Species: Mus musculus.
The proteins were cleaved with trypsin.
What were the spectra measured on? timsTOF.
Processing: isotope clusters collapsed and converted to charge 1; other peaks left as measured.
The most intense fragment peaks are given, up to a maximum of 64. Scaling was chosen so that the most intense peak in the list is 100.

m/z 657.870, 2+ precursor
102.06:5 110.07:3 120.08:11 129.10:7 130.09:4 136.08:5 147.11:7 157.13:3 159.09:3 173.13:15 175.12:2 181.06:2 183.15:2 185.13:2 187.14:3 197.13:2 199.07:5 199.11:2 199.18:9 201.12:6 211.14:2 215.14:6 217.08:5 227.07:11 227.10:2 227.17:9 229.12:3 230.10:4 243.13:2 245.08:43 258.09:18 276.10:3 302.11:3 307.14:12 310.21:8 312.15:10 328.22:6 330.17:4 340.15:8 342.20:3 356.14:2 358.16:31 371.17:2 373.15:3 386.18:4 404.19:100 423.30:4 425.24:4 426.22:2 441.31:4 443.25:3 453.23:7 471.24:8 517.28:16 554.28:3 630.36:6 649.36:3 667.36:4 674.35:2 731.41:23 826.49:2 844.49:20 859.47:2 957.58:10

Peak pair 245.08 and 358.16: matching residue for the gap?
The peaks are 113.08 apart, matching leucine or isoleucine (L/I) with residue mass 113.08.

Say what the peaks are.
102.06 is a1 | 129.10 is y1-18 | 130.09 is y1-17 | 147.11 is y1 | 183.15 is int. LP-28 | 187.14 is int. LT-28 | 197.13 is int. LT-18 | 199.18 is int. IL-28 | 201.12 is int. DI-28 | 211.14 is int. LP | 215.14 is int. LT | 217.08 is a2 | 227.07 is b2-18 | 227.17 is int. IL | 229.12 is int. DI | 230.10 is int. PC[+57.0215]-28 | 245.08 is b2 | 258.09 is int. PC[+57.0215] | 307.14 is y2 | 310.21 is int. LLT-18 | 328.22 is int. LLT | 330.17 is a3 | 340.15 is b3-18 | 342.20 is int. DIL | 358.16 is b3 | 371.17 is int. LPC[+57.0215] | 386.18 is y3-18 | 404.19 is y3 | 441.31 is int. ILLT | 443.25 is a4 | 453.23 is b4-18 | 471.24 is b4 | 517.28 is y4 | 630.36 is y5 | 649.36 is p-17(2+) | 667.36 is b6-18 | 731.41 is y6 | 826.49 is y7-18 | 844.49 is y7 | 957.58 is y8

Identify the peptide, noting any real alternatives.
EDILLTLLPC[+57.0215]K
Conf.: 0.99
Other possibilities: n/a

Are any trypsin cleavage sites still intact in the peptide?
The peptide contains none.

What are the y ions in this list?
y1, y2, y3, y4, y5, y6, y7 and y8.

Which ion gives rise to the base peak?
What appears at m/z 404.19 is y3, namely the last 3 residues (PCK), charge 1+.